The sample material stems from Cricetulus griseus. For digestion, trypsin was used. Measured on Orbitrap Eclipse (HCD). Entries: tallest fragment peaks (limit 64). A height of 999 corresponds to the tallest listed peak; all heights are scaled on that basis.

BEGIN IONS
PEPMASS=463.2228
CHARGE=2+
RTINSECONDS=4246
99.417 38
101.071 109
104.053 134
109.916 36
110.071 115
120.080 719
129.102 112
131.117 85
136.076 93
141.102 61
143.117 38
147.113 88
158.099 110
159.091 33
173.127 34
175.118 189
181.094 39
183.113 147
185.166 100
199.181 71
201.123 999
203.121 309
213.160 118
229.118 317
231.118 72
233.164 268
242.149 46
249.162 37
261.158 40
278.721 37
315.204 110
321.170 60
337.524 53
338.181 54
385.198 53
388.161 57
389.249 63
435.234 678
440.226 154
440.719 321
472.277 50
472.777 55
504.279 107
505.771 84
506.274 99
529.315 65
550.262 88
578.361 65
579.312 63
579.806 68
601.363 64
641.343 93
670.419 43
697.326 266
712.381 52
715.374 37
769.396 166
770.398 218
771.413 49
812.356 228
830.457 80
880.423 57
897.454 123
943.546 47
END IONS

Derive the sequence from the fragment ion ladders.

The precursor's neutral mass is 924.431 Da, given m/z 463.2228 and charge 2+.

From a start of water plus a proton (19.018), the y ions read from the C-terminal end:
y1 175.118: +156.100 = R
y2 338.181: +163.063 = Y
y3 435.234: +97.053 = P
y4 550.262: +115.028 = D
y5 697.326: +147.064 = F
y6 812.356: +115.030 = D
The gap from the last y ion to the whole peptide (MH+) is 113.08, which corresponds to L/I

LDFDPYR, calculated mass 924.434 Da, is the peptide that was matched. Telling L from I takes more than these masses.

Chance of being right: 0.99
Peak annotations: 120.080 -> F immonium; 136.076 -> Y immonium; 175.118 -> y1+; 201.123 -> a2+; 229.118 -> b2+; 338.181 -> y2+; 435.234 -> y3+; 550.262 -> y4+; 697.326 -> y5+; 812.356 -> y6+